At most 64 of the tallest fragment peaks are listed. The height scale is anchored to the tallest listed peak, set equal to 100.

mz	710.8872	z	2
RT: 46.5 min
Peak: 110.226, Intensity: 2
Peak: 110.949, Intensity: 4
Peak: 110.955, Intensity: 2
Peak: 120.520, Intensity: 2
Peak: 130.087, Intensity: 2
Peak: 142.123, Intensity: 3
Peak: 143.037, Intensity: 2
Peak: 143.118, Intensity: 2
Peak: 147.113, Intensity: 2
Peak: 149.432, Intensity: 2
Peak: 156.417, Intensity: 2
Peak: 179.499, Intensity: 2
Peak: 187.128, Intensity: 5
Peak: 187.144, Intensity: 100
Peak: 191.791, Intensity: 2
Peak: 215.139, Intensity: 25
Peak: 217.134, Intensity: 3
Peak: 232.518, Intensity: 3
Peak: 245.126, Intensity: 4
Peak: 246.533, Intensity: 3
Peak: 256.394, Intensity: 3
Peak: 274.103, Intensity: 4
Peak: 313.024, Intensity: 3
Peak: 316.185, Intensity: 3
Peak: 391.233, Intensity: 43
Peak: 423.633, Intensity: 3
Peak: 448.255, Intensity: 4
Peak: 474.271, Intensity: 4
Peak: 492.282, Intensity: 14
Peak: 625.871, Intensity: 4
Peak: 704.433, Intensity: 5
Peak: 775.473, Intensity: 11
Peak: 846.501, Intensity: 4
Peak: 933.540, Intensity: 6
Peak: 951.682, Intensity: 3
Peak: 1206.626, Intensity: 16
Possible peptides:
1. TITGN[+0.9840]SAAVITPFK, 0.99
PTMs: deamidation on N5
Monoisotopic mass: 1419.7609 Da
Error: -0.8 ppm
Share of listed intensity explained: 81%
Bonds covered: 9 of 13
Precursor neutral mass: 1419.760 Da
Ion assignments:
ion	m/z
y(1)	147.11
y(3)	391.23
y(4)	492.28
y(6)	704.43
y(7)	775.47
y(8)	846.50
y(9)	933.54
y(12)	1206.63
b(2)	215.14
b(3)	316.19
y(1)-NH3	130.09
y(4)-H2O	474.27
a(2)	187.14
int. PF-CO	217.13
int. PF	245.13
int. TGN[+0.9840]	274.10

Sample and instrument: The specimen is from Homo sapiens. Protein digestion was performed with trypsin. Fragmentation by HCD.